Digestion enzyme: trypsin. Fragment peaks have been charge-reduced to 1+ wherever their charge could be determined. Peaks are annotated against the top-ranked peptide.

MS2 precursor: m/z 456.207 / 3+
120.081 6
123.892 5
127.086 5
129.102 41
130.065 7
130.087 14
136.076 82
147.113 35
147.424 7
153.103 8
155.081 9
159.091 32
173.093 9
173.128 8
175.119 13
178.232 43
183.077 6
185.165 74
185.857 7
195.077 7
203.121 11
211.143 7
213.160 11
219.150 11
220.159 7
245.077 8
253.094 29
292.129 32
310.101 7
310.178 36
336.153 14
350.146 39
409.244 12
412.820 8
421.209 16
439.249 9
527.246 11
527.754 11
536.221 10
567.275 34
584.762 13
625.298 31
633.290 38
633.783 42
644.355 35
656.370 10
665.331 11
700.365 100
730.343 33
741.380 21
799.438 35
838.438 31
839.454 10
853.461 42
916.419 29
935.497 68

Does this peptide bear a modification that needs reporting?
No modifications to list.

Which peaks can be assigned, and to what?
147.113 (y1), 310.178 (y2), 567.275 (y4), 730.343 (y5), 916.419 (y6), 527.246 (y7^2), 584.762 (y8^2), 633.290 (y9^2), 129.102 (y1-H2O), 130.087 (y1-NH3), 421.209 (y3-NH3), 350.146 (PDH internal), 136.076 (Imm-Y), 159.091 (Imm-W)

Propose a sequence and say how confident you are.
#1 TPDHWYEQYK: firm

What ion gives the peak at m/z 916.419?
The signal at m/z 916.419 corresponds to y6, namely the last 6 residues (WYEQYK), charge 1+.

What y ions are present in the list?
y1, y2, y4, y5, y6, y7, y8 and y9.